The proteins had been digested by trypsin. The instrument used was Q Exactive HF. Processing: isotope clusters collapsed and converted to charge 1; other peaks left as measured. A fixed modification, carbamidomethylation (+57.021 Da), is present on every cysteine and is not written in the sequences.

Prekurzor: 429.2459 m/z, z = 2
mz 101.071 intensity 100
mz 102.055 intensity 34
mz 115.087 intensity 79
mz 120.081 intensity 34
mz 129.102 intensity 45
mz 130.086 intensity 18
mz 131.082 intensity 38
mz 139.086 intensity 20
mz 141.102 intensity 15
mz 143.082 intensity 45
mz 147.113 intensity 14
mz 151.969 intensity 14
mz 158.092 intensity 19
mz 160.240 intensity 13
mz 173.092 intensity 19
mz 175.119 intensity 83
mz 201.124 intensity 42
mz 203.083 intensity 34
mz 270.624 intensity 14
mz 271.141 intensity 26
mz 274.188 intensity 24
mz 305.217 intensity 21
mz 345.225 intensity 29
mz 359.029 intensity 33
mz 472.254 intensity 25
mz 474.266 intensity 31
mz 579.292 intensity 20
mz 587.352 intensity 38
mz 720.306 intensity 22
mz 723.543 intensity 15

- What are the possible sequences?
  AAQLEAVR (0.99)

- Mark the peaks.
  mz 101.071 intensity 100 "Q immonium"
mz 102.055 intensity 34 "E immonium"
mz 115.087 intensity 79 "a2"
mz 120.081 intensity 34 "?"
mz 129.102 intensity 45 "?"
mz 130.086 intensity 18 "?"
mz 131.082 intensity 38 "?"
mz 139.086 intensity 20 "?"
mz 141.102 intensity 15 "?"
mz 143.082 intensity 45 "b2"
mz 147.113 intensity 14 "?"
mz 151.969 intensity 14 "?"
mz 158.092 intensity 19 "y1-NH3"
mz 160.240 intensity 13 "?"
mz 173.092 intensity 19 "?"
mz 175.119 intensity 83 "y1"
mz 201.124 intensity 42 "?"
mz 203.083 intensity 34 "?"
mz 270.624 intensity 14 "?"
mz 271.141 intensity 26 "b3"
mz 274.188 intensity 24 "y2"
mz 305.217 intensity 21 "?"
mz 345.225 intensity 29 "y3"
mz 359.029 intensity 33 "?"
mz 472.254 intensity 25 "?"
mz 474.266 intensity 31 "y4"
mz 579.292 intensity 20 "?"
mz 587.352 intensity 38 "y5"
mz 720.306 intensity 22 "?"
mz 723.543 intensity 15 "?"

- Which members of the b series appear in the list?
  b2 and b3.

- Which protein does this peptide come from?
  DUF2239 family protein (H16_A1930, Q0KAE0), residues 72 to 79.